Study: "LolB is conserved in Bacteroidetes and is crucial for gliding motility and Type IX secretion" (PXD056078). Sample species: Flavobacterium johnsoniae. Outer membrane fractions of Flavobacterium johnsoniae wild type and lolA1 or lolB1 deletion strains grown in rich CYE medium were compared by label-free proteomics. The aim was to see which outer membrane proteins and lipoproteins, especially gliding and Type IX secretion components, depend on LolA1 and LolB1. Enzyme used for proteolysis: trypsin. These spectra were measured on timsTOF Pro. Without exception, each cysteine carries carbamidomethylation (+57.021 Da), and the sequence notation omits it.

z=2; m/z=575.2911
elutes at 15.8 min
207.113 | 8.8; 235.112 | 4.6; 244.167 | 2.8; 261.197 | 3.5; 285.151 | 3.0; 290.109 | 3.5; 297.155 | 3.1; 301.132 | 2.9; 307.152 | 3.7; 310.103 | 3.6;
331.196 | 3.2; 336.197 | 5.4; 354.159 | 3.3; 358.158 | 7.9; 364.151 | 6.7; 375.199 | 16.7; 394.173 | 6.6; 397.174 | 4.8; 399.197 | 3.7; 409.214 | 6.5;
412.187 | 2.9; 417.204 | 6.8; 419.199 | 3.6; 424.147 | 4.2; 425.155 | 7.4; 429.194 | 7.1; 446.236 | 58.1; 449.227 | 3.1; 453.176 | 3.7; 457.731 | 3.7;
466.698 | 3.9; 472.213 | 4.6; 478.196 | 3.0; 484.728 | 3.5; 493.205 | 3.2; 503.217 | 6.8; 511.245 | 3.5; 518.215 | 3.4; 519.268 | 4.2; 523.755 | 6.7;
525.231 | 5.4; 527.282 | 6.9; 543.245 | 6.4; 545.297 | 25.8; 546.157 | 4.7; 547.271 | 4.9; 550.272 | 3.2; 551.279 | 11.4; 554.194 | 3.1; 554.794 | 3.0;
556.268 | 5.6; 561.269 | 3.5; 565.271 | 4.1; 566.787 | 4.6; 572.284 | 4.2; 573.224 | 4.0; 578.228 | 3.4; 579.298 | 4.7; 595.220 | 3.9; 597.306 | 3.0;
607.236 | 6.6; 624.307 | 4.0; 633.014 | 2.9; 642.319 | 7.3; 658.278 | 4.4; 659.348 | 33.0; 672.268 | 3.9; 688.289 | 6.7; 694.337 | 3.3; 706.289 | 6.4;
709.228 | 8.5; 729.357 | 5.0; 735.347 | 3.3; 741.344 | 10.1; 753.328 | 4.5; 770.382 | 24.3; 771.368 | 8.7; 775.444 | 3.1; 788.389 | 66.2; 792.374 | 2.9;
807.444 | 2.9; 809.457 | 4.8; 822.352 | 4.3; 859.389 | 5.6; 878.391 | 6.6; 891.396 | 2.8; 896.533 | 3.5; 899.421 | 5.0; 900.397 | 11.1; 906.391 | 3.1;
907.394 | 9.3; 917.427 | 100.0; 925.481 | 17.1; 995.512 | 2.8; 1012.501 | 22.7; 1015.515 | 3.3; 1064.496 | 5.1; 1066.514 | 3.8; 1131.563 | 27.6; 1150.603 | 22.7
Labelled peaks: y2 +PK 244.17; y6 741.34; y8 +AL 925.48; y9 +S 1012.50; b4 409.21; b5 +Y 572.28; b6 +Y 735.35; b7 +G 792.37; y5-NH3 561.27
Best hit: HSALYYGNPK (fairly confident, 90%)
PTMs: none | Chemical formula: C53H76N14O15 | Theoretical neutral mass: 1148.5615 Da | Mass error: +5.4 ppm | Share of listed intensity explained: 9% | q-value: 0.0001 | Protein: Ankyrin repeat-containing protein (SAMN05444388_10890, A0A1M5RBX3) | Residues: 286-295 | Species: Flavobacterium johnsoniae | Measured neutral mass: 1148.568 Da | Order not fixed by the main ion series: A3-L4, P9-K10
Another precursor seems to contribute: SFEENVANNK (2+, m/z 576.27): b3 364.15; y3 375.20; y4 446.24; b5 607.24; y6 659.35; y7 788.39; y9 1064.50